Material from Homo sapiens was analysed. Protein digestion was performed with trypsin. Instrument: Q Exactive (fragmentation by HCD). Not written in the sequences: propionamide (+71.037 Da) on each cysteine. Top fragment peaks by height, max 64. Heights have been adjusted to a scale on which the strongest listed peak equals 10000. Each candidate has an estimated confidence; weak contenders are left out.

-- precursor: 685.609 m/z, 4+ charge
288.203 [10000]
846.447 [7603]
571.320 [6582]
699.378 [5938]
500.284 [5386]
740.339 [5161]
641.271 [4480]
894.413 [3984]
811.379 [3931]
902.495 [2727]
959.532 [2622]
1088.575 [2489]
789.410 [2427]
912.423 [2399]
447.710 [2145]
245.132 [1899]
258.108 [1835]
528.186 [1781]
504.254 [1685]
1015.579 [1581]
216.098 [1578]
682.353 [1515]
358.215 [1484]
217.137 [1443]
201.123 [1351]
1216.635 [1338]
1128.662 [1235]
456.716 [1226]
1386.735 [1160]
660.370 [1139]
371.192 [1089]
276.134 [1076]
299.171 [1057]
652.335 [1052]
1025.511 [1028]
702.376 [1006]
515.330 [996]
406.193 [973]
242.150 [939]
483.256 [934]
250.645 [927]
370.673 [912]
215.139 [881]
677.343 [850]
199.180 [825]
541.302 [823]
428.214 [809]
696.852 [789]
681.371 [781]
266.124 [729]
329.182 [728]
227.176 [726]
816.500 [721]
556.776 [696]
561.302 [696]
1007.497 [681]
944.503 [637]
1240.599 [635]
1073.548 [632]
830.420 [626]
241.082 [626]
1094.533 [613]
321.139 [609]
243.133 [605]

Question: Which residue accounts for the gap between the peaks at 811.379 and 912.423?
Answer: The separation is 101.044, consistent with threonine (T) at residue mass 101.048.

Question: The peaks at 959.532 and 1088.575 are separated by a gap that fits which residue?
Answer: The residue mass of glutamate (E) is 129.043, which matches the gap of 129.043.

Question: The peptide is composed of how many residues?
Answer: Its length is 24 residues.

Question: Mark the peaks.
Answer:
ion	m/z
y2 +LR	288.20
y4 +PD	500.28
y4 2+	250.65
y5 +A	571.32
y6 +Q	699.38
y7 +F	846.45
y8 +L	959.53
y9 +E	1088.58
y10 +Q	1216.64
y12 +GL	1386.74
b2 +HQ	266.12
b4 +M[Oxidation]D	528.19
b5 +L	641.27
b5 2+	321.14
b6 +V	740.34
b6 2+	370.67
b7 +A	811.38
b7 2+	406.19
b8 +T	912.42
b8 2+	456.72
b9 +L	1025.51
b10 2+ +S	556.78
b11 +Q	1240.60
b12 2+ +L	677.34
y4-NH3	483.26
y6-H2O	681.37
y6-NH3	682.35
b8-H2O	894.41
b8-H2O 2+	447.71
b9-H2O	1007.50
b9-H2O 2+	504.25
b10-H2O	1094.53
b13-H2O 2+	696.85
int(LS)	201.12
int(TL)	215.14
int(SQ)	216.10
int(QL)	242.15
int(EL)	243.13
int(QE)	258.11
int(FQ)	276.13
int(QLG)	299.17
int(LSQ)	329.18
int(LQE)	371.19
int(GLQE)	428.21

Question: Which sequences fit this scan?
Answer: HQM[Oxidation]DLVATLSQLGLQELFQAPDLR
Assignment confidence: 99%
Other possibilities: n/a

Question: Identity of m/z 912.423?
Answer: m/z 912.423, ion b8, the first 8 residues (HQMDLVAT), charge 1+.

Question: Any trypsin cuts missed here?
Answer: No missed sites.

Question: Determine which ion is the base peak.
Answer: Identity of m/z 288.203: y2 - the last 2 residues (LR), charge 1+.

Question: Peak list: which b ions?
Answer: b2, b4, b5, b6, b7, b8, b9, b10, b11 and b12.